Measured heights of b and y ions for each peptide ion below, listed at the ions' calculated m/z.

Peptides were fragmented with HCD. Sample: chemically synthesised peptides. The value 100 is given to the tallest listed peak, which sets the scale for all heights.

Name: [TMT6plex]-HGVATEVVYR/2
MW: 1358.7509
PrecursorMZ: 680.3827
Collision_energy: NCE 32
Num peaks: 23
175.119 45 y_1+
338.182 7 y_2+
348.206 2 b_5++
367.229 56 b_1+
412.727 36 b_6++
424.251 13 b_2+
437.251 4 y_3+
462.261 32 b_7++
511.795 6 b_8++
523.319 24 b_3+
536.319 30 y_4+
593.327 2 b_9++
594.356 13 b_4+
665.362 5 y_5+
695.404 6 b_5+
766.409 10 y_6+
824.446 34 b_6+
837.446 30 y_7+
923.515 33 b_7+
936.515 13 y_8+
993.536 100 y_9+
1022.583 33 b_8+
1185.646 20 b_9+

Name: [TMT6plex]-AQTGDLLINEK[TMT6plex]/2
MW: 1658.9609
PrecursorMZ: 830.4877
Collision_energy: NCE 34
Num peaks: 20
301.207 50 b_1+
376.276 60 y_1+
429.266 47 b_2+
505.318 26 y_2+
530.314 20 b_3+
587.335 10 b_4+
619.361 64 y_3+
702.362 100 b_5+
732.445 38 y_4+
815.446 44 b_6+
845.529 23 y_5+
928.530 51 b_7+
958.613 39 y_6+
1041.614 29 b_8+
1073.640 6 y_7+
1130.662 15 y_8+
1155.657 14 b_9+
1231.710 17 y_9+
1284.700 14 b_10+
1359.768 9 y_10+

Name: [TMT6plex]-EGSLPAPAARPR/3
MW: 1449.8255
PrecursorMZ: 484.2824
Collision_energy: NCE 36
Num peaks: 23
175.119 8 y_1+
250.159 2 y_4++
272.172 9 y_2+
285.677 1 y_5++
334.204 61 y_6++
359.213 5 b_1+
369.722 3 y_7++
416.234 6 b_2+
418.248 21 y_8++
428.273 1 y_3+
474.791 2 y_9++
499.310 5 y_4+
503.266 59 b_3+
546.817 8 y_11++
570.347 11 y_5+
590.338 4 b_10++
616.350 100 b_4+
638.864 3 b_11++
667.400 45 y_6+
713.403 5 b_5+
738.437 11 y_7+
784.440 18 b_6+
835.490 15 y_8+

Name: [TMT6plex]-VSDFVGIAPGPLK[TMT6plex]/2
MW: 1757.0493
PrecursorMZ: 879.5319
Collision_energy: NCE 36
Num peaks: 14
329.239 27 b_1+
376.276 26 y_1+
416.271 8 b_2+
531.298 70 b_3+
586.413 17 y_3+
643.434 10 y_4+
678.366 31 b_4+
740.487 100 y_5+
777.434 20 b_5+
811.524 28 y_6+
834.456 38 b_6+
947.540 27 b_7+
981.629 11 y_8+
1018.577 36 b_8+

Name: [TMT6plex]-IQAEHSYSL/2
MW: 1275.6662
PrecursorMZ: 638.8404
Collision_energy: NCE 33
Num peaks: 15
110.071 21 Imm-H
132.102 1 y_1+
219.134 12 y_2+
343.254 4 b_1+
382.197 2 y_3+
404.729 74 b_5++
448.245 100 b_6++
471.313 4 b_2+
529.777 18 b_7++
542.350 7 b_3+
573.293 31 b_8++
606.288 4 y_5+
671.393 51 b_4+
808.451 16 b_5+
895.484 7 b_6+

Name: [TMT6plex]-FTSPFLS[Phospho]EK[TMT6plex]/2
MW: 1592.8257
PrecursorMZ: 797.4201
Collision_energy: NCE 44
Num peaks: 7
376.276 79 y_1+
377.239 100 b_1+
478.286 67 b_2+
505.318 19 y_2+
565.318 61 b_3+
809.440 17 b_5+
922.524 4 b_6+

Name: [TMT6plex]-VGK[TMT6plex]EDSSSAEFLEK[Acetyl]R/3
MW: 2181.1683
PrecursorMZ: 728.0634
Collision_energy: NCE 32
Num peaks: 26
175.119 28 y_1+
329.239 10 b_1+
345.224 47 y_2+
372.263 3 b_3++
386.260 2 b_2+
436.784 9 b_4++
474.267 4 y_3+
494.297 100 b_5++
537.813 6 b_6++
581.329 6 b_7++
587.351 4 y_4+
624.845 8 b_8++
660.364 12 b_9++
724.885 46 b_10++
734.420 11 y_5+
798.419 23 b_11++
854.962 12 b_12++
863.462 3 y_6+
919.483 17 b_13++
927.476 11 y_14++
934.499 4 y_7+
1004.536 7 b_14++
1021.531 3 y_8+
1108.563 3 y_9+
1195.595 17 y_10+
1310.622 2 y_11+

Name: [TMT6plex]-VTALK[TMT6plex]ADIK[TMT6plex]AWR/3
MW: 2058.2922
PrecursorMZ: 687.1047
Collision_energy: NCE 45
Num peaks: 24
175.119 100 y_1+
329.239 63 b_1+
361.198 14 y_2+
395.250 3 y_4++
430.286 41 b_2+
432.235 17 y_3+
451.792 23 y_5++
486.336 7 b_5++
501.323 43 b_3+
509.306 3 y_6++
544.824 2 y_7++
579.368 30 b_7++
614.407 21 b_4+
723.453 5 y_8++
789.493 10 y_4+
814.539 9 b_9++
815.514 9 y_10++
866.038 7 y_11++
902.577 54 y_5+
971.665 3 b_5+
1017.604 7 y_6+
1088.641 11 y_7+
1157.729 7 b_7+
1445.899 4 y_8+

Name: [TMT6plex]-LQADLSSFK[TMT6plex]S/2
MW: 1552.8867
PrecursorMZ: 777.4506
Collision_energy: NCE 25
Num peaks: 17
343.254 68 b_1+
463.308 16 y_2+
471.313 40 b_2+
542.350 19 b_3+
610.376 9 y_3+
657.377 100 b_4+
697.408 18 y_4+
724.929 100 b_9++
770.461 21 b_5+
784.440 31 y_5+
857.493 16 b_6+
897.524 59 y_6+
944.525 4 b_7+
1012.551 15 y_7+
1083.588 17 y_8+
1091.593 6 b_8+
1211.647 21 y_9+

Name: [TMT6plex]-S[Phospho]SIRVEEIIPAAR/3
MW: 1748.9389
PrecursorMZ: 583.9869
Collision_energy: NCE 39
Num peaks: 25
175.119 100 y_1+
207.627 12 y_4++
246.156 5 y_2+
264.169 2 y_5++
317.193 10 y_3+
377.197 26 b_4++
397.169 7 b_1+
414.246 85 y_4+
426.731 3 b_5++
491.252 11 b_6++
499.287 14 y_9++
527.330 34 y_5+
555.773 48 b_7++
577.338 12 y_10++
597.285 3 b_3+
612.315 29 b_8++
633.880 8 y_11++
640.414 32 y_6+
668.857 11 b_9++
677.396 16 y_12++
717.384 2 b_10++
752.902 3 b_11++
769.457 26 y_7+
898.499 17 y_8+
997.568 19 y_9+

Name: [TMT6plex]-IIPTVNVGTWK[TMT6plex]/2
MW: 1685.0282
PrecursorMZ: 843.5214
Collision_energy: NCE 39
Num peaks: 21
343.254 100 b_1+
376.276 22 y_1+
456.338 63 b_2+
553.391 1 b_3+
562.355 17 y_2+
615.856 2 y_9++
654.439 5 b_4+
663.403 11 y_3+
672.398 2 y_10++
720.424 24 y_4+
753.507 4 b_5+
819.493 8 y_5+
867.550 5 b_6+
933.536 14 y_6+
966.619 4 b_7+
1023.640 2 b_8+
1032.604 4 y_7+
1124.688 1 b_9+
1133.652 3 y_8+
1230.704 37 y_9+
1343.788 7 y_10+

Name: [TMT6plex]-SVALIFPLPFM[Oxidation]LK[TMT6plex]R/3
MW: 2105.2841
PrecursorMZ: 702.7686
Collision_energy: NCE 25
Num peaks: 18
175.119 25 y_1+
416.271 30 b_2+
487.308 28 b_3+
518.812 30 y_6++
600.392 57 b_4+
623.881 74 y_8++
697.415 100 y_9++
713.476 74 b_5+
753.957 31 y_10++
810.499 27 y_11++
846.018 54 y_12++
860.544 85 b_6+
895.552 21 y_13++
939.565 18 y_5+
966.593 33 b_13++
1036.617 49 y_6+
1070.681 33 b_8+
1246.754 26 y_8+